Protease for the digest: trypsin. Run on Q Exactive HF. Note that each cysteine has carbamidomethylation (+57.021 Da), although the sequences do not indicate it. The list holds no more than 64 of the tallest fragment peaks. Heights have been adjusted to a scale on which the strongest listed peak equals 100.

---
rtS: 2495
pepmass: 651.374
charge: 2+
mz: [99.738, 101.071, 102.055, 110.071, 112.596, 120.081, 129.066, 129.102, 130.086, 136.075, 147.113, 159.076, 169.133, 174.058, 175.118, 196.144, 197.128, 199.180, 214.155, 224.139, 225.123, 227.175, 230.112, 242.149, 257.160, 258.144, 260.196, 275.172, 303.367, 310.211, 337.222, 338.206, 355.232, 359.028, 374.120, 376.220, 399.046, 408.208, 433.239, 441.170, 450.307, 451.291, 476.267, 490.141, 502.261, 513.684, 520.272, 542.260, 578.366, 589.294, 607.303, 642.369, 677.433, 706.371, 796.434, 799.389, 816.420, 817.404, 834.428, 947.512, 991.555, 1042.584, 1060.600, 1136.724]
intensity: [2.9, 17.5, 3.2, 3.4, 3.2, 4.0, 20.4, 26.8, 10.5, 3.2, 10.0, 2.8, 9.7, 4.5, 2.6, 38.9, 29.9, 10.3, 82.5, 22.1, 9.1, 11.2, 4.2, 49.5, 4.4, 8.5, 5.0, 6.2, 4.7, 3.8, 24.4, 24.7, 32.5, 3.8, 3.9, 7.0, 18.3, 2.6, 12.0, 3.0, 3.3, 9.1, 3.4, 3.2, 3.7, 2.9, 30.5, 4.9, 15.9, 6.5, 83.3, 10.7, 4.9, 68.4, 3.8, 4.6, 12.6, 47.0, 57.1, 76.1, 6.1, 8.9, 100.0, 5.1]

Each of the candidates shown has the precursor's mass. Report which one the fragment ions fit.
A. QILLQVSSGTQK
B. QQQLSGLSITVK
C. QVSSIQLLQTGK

(A)

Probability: 0.99
Peak labels: 101.071 is a1, 129.102 is y1-H2O, 130.086 is y1-NH3, 147.113 is y1, 159.076 is int GT, 199.180 is int IL-CO, 214.155 is a2, 224.139 is b2-H2O, 225.123 is b2-NH3, 227.175 is int IL, 230.112 is int TQ, 242.149 is b2, 257.160 is y2-H2O, 258.144 is y2-NH3, 275.172 is y2, 337.222 is b3-H2O, 338.206 is b3-NH3, 355.232 is b3, 376.220 is y3, 433.239 is y4, 450.307 is b4-H2O, 451.291 is b4-NH3, 502.261 is y5-H2O, 520.272 is y5, 578.366 is b5-H2O, 589.294 is y6-H2O, 607.303 is y6, 642.369 is precursor-H2O^2, 677.433 is b6-H2O, 706.371 is y7, 816.420 is y8-H2O, 817.404 is y8-NH3, 834.428 is y8, 947.512 is y9, 1042.584 is y10-H2O, 1060.600 is y10